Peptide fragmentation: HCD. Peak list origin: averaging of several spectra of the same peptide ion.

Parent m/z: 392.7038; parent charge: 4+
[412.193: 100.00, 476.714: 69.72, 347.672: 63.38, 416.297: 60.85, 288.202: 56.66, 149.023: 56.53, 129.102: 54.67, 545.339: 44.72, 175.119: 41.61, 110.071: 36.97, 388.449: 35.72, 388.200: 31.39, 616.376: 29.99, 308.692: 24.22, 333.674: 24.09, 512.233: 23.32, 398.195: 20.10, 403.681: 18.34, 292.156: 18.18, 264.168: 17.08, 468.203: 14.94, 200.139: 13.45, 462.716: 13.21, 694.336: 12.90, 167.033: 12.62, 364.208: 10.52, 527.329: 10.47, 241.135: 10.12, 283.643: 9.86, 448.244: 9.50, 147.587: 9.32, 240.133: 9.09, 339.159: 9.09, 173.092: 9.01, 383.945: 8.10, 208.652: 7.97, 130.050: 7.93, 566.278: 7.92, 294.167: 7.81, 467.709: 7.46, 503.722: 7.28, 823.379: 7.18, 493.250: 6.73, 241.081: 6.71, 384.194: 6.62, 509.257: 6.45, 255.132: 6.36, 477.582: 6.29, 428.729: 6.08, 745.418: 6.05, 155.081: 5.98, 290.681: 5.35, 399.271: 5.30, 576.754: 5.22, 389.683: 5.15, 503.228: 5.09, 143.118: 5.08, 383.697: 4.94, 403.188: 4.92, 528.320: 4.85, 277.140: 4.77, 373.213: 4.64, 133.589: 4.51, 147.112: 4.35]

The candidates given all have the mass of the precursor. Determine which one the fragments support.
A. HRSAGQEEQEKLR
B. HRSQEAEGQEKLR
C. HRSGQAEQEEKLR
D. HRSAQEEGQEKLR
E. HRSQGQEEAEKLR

E, namely HRSQGQEEAEKLR. b and y ions with a match: 13 for A, 12 for B, 13 for C, 10 for D and 24 for E.

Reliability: 99%
Annotated peaks:
110.071: imm(H)
147.587: b_2++
175.119: y_1+
200.139: y_3-NH3++
208.652: y_3++
255.132: b_4++
264.168: y_4-H2O++
277.140: b_2-NH3+
283.643: b_5++
288.202: y_2+
292.156: y_7+++
294.167: b_2+
308.692: y_5++
339.159: b_6-NH3++
347.672: b_6++
364.208: y_6-H2O++
373.213: y_6++
388.200: p-H2O++++
388.449: p-NH3++++
399.271: y_3-NH3+
403.188: b_7-H2O++
403.681: b_7-NH3++
412.193: b_7++
416.297: y_3+
428.729: y_7-H2O++
467.709: b_8-H2O++
468.203: b_8-NH3++
476.714: b_8++
477.582: y_12+++
493.250: y_8-NH3++
503.228: b_9-H2O++
503.722: b_9-NH3++
509.257: b_4+
512.233: b_9++
527.329: y_4-H2O+
545.339: y_4+
566.278: b_5+
576.754: b_10++
616.376: y_5+
694.336: b_6+
745.418: y_6+
823.379: b_7+